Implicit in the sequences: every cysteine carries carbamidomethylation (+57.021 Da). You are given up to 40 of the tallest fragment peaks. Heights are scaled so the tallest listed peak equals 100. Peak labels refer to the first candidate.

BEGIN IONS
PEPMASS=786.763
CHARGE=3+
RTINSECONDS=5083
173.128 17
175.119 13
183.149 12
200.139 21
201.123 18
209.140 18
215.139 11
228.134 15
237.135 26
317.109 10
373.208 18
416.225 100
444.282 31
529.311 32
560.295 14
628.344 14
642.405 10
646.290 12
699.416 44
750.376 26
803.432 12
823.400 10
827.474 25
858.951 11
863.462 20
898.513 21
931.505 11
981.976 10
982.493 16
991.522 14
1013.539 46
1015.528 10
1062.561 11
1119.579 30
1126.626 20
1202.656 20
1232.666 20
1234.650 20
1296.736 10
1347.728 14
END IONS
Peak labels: y1 +R 175.119; y4 +PGS 416.225; y5 +L 529.311; y7 +GL 699.416; y8 +Q 827.474; y9 +A 898.513; y10 +D 1013.539; y11 +L 1126.626; y13 +GL 1296.736; b2 +HV 237.135; b7 750.376; b8 +I 863.462; b9 +Q 991.522; b10 +A 1062.561; b11 +G 1119.579; b11++ 560.295; b12 +L 1232.666; b17++ 858.951; a2 209.140; int(SI-CO) 173.128; int(SI) 201.123; int(IT) 215.139
Potential peptides:
- HVPSITDIQAGLLDAQGLLPGSR	0.99
Mods: none; Calculated monoisotopic mass: 2357.2703 Da; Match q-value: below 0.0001; From protein: Mitochondrial-processing peptidase subunit alpha (100120518, A0A7M6W5R0); Position in protein: 513-535; Protein's organism: Nasonia vitripennis; Order not fixed by the main ion series: H1-V2, P3-D7, P20-S22

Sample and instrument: Species of origin: Nasonia vitripennis. Peptides were produced with trypsin as the protease. Spectra were acquired on Q Exactive HF.